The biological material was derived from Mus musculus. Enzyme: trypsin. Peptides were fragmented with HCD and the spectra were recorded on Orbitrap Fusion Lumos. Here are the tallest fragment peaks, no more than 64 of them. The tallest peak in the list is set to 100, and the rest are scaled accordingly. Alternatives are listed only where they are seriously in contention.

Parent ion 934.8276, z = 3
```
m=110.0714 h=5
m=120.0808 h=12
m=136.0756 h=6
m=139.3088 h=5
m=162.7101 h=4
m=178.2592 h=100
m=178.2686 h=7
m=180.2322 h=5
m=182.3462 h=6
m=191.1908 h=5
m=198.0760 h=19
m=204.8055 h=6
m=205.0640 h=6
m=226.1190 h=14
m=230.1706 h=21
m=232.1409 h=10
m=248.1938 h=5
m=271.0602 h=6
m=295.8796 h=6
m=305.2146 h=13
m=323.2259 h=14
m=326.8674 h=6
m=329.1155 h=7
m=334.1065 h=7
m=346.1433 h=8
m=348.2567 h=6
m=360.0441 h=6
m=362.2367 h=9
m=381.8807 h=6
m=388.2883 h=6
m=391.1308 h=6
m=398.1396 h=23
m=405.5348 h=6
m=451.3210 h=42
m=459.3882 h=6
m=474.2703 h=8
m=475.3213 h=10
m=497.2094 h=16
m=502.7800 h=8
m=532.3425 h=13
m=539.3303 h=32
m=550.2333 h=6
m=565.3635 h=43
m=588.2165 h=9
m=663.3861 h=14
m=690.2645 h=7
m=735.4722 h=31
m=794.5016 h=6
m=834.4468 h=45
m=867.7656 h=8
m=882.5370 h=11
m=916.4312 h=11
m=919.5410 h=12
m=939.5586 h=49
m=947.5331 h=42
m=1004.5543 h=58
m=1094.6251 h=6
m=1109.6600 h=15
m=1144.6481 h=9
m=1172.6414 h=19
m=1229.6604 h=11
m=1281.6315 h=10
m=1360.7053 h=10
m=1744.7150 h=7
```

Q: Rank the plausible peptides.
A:
- (tmtpro)-GIGMGNLGPAGMGM(ox)EGIGFGINK(tmtpro)	0.85
- (tmtpro)-GIGMGNLGPAGM(ox)GMEGIGFGINK(tmtpro)	0.10

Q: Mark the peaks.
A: [(451.3210, "y1"), (565.3635, "y2"), (735.4722, "y4"), (882.5370, "y5"), (939.5586, "y6"), (1109.6600, "y8"), (362.2367, "b1"), (475.3213, "b2"), (532.3425, "b3"), (663.3861, "b4"), (834.4468, "b6"), (947.5331, "b7"), (1004.5543, "b8"), (1172.6414, "b10"), (1229.6604, "b11"), (1360.7053, "b12"), (919.5410, "a7"), (1144.6481, "a10"), (205.0640, "int. GM(ox)"), (226.1190, "int. GPA"), (334.1065, "int. GM(ox)E"), (391.1308, "int. GM(ox)EG"), (120.0808, "immonium F"), (305.2146, "tag ion")]

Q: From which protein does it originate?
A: Heterogeneous nuclear ribonucleoprotein M (Hnrnpm, Q9D0E1), residues 322 to 344.